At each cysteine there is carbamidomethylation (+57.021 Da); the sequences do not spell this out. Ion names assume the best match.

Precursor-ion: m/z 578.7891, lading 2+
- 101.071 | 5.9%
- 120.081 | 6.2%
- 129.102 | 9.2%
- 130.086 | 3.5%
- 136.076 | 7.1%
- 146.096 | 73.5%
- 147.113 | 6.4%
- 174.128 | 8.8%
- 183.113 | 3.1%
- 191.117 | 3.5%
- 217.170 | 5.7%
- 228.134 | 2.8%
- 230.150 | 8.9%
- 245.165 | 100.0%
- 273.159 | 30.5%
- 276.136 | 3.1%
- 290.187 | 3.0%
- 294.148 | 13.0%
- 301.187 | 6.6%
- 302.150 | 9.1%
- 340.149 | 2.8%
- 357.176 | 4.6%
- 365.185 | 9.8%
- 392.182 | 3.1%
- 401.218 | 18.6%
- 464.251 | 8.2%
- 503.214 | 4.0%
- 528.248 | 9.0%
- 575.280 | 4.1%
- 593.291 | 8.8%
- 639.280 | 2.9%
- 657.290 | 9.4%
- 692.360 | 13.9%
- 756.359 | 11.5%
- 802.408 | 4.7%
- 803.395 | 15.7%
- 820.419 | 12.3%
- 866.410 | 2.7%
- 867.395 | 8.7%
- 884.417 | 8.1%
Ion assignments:
101.071	imm(Q)
120.081	imm(F)
129.102	y1-H2O
130.086	y1-NH3
136.076	imm(Y)
147.113	y1
228.134	internal QV
230.150	y2-CH4SO
245.165	a2
273.159	b2
276.136	y2-H2O
294.148	y2
301.187	y3-CH4SO
357.176	internal QVE
365.185	y3
392.182	internal VEY
401.218	b3
464.251	y4-CH4SO
528.248	y4
593.291	y5-CH4SO
639.280	y5-H2O
657.290	y5
692.360	y6-CH4SO
756.359	y6
820.419	y7-CH4SO
866.410	y7-H2O
867.395	y7-NH3
884.417	y7
Plausible peptides:
* [Delta:H(2)C(2)]-VFQVEYAM[Oxidation]K, 85%
PTMs: an acetaldehyde adduct on the N-terminus and oxidation on M8 | Calculated mass: 1155.5634 Da | Matched intensity: 71% | Cleavages seen: 7 of 8 | Protein: Proteasome subunit alpha type-3 (PSMA3, P25788) | Position in protein: 21-29 | Neutral mass: 1155.564 Da

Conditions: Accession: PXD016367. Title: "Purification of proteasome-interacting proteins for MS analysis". Taxon: Homo sapiens. The sample: strain: HCT116; material: cells; genotype: PSMD6-EGFP-3xFLAG knock-in (homozygous); treatment: formaldehyde cross-linking 0.2%; extract: anti-FLAG pull-down, FLAG peptide elution. Protein digestion was performed with trypsin. The spectra come from Q Exactive, and fragmentation was by HCD.